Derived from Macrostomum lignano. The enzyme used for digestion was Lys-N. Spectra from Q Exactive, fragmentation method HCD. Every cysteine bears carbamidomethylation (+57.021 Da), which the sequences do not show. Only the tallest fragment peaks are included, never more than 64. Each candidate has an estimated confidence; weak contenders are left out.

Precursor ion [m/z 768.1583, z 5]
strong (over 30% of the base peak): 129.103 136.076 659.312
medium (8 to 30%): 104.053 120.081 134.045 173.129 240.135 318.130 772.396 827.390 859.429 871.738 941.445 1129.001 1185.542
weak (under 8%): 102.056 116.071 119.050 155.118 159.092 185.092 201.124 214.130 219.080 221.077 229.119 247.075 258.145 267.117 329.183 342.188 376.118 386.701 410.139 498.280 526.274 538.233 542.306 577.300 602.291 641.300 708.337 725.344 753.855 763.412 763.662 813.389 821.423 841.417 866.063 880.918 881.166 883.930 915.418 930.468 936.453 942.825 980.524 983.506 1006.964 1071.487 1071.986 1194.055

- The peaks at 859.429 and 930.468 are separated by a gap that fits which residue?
  Delta = 71.039; match: alanine (A) (residue mass 71.037).

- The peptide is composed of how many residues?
  Residues: 33.

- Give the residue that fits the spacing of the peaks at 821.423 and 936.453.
  A gap of 115.030 fits aspartate (D), residue mass 115.027.

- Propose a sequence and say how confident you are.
  1. KEAFTMIDQNRDGFIDMEDLKDMYASLGRQPSD [0.99]

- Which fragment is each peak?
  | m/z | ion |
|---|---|
| 659.312 | y6 |
| 136.076 | immonium Y |
| 859.429 | y8 |
| 772.396 | y7 |
| 318.130 | y3 |
| 941.445 | b16²⁺ |
| 173.129 | int. SL-CO |
| 104.053 | immonium M |
| 1129.001 | b19²⁺ |
| 827.390 | b14²⁺ |
| 871.738 | b22³⁺ |
| 120.081 | immonium F |
| 134.045 | y1 |
| 240.135 | b2-H2O |
| 1185.542 | b20²⁺ |
| 883.930 | b15²⁺ |
| 386.701 | y7²⁺ |
| 247.075 | int. DM |
| 930.468 | y9 |
| 602.291 | y5 |
| 708.337 | b6 |
| 219.080 | int. DM-CO |
| 1071.986 | b18²⁺ isotope |
| 201.124 | int. SL |
| 641.300 | y6-H2O |
| 258.145 | b2 |
| 915.418 | b23³⁺ |
| 185.092 | int. PS |
| 342.188 | int. GRQ |
| 221.077 | y2 |
| 102.056 | immonium E |
| 753.855 | b13²⁺ |
| 821.423 | b7 |
| 1006.964 | b17²⁺ |
| 229.119 | int. ID |
| 725.344 | b12²⁺ |
| 410.139 | int. DMY |
| 329.183 | b3 |
| 936.453 | b8 |
| 538.233 | int. KDMY |
| 376.118 | int. DME |
| 214.130 | int. GR |
| 577.300 | b5 |
| 1071.487 | b18²⁺ |
| 841.417 | y8-H2O |

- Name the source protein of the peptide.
  Myosin regulatory light chain ef-hand protein (A0A1I8H173), residues 31 to 63; the same sequence is also encoded elsewhere (other genes: 1).

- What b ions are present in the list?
  b2, b3, b5, b6, b7, b8, b12, b13, b14, b15, b16, b17, b18, b19, b20, b22 and b23.

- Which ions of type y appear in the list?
  y1, y2, y3, y5, y6, y7, y8 and y9.